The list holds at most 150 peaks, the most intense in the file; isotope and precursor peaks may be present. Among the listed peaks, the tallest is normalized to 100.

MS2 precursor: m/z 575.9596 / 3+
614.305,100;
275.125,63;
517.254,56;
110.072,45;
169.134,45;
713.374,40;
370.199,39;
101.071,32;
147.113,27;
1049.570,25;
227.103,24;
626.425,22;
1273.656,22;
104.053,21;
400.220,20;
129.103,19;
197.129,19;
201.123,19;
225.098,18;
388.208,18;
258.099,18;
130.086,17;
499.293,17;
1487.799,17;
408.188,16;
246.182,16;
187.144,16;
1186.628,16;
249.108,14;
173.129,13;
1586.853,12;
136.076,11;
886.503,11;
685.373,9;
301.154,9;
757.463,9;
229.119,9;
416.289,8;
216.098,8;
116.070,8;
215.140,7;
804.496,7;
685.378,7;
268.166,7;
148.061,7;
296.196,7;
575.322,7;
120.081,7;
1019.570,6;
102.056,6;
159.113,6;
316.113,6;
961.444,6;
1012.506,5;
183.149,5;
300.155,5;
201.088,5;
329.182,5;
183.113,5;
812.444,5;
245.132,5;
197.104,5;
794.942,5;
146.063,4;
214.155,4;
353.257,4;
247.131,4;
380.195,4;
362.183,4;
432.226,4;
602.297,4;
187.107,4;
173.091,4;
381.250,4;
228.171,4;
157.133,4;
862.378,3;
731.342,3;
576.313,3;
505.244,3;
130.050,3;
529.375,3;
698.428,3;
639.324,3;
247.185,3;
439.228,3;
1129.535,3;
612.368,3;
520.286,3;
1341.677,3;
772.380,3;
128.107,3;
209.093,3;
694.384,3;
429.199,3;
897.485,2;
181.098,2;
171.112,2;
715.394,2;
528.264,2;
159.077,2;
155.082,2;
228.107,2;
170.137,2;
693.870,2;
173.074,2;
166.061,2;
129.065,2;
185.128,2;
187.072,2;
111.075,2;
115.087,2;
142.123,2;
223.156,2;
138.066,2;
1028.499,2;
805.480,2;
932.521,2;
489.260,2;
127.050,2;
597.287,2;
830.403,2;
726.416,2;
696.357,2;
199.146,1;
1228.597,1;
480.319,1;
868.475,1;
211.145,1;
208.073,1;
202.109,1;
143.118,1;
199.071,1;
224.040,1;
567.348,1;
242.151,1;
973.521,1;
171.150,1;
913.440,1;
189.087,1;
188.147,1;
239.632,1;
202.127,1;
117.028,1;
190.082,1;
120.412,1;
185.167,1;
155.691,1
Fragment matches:
y1 147.113
y3 301.154
y4 400.220
y5 499.293
y6 612.368
y7 726.416
y9 897.485
y10 1012.506
b2 229.119
b3 300.155
b4 429.199
b5 528.264
y1-H2O 129.103
y1-NH3 130.086
y2-NH3 187.107
b6-H2O 597.287
b7-H2O 696.357
a2 201.123
immonium E 102.056
a2 M+1 202.127
Peptide: LDAEVSVDGNNLVVN(-nh3)GK - speculative

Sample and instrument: Sample from Bacillus subtilis subsp. subtilis str. 168. Sample details: strain: 168. Protease used: trypsin. Measurements were performed with Q Exactive as the instrument.